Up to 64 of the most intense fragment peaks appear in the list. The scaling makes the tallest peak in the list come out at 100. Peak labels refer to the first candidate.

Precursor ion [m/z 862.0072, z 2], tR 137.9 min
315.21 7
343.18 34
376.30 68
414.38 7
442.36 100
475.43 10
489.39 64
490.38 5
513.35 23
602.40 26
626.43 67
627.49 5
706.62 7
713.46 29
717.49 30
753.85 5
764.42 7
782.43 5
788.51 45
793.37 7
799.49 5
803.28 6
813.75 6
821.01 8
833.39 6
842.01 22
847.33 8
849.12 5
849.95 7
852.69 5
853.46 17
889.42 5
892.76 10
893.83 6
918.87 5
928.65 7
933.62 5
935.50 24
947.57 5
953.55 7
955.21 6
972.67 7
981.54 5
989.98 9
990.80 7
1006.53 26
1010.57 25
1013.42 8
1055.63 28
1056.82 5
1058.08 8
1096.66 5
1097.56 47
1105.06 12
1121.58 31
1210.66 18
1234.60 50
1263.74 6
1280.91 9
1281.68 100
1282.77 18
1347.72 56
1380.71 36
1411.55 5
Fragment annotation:
376.30: y1
489.39: y2
602.40: y3
717.49: y4
788.51: y5
1010.57: y7
1097.56: y8
1210.66: y9
1281.68: y10
1380.71: y11
343.18: b1
442.36: b2
513.35: b3
626.43: b4
713.46: b5
935.50: b7
1006.53: b8
1121.58: b9
1234.60: b10
1347.72: b11
1263.74: y10-H2O
315.21: a1
414.38: a2
490.38: y2 iso1
627.49: b4 iso1
1282.77: y10 iso1
Peptide: [TMT6plex]-IVAISC[Trioxidation]AADILK[TMT6plex]
Probability correct: 0.85
Runners-up: another sequence or form, 0.15
Modifications: a TMT 6/10/11-plex tag on the N-terminus, trioxidation on C6 and a TMT 6/10/11-plex tag on K12 | Formula: C70[13C]8H137N15[15N]2O23S | Calculated monoisotopic mass: 1722.0003 Da | Precursor error: -0.3 ppm | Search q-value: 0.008 | From protein: Proteasome adapter and scaffold protein ECM29 (ECPAS, Q5VYK3) | Protein positions: 1633-1644 | Observed mass: 1722.000 Da

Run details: Sample organism: Homo sapiens. Conditions of this sample: fraction: 18. For digestion, trypsin was used. Run on Orbitrap Fusion Lumos, fragmented with CID. MS2 resolution: low (0.5 m/z tolerance).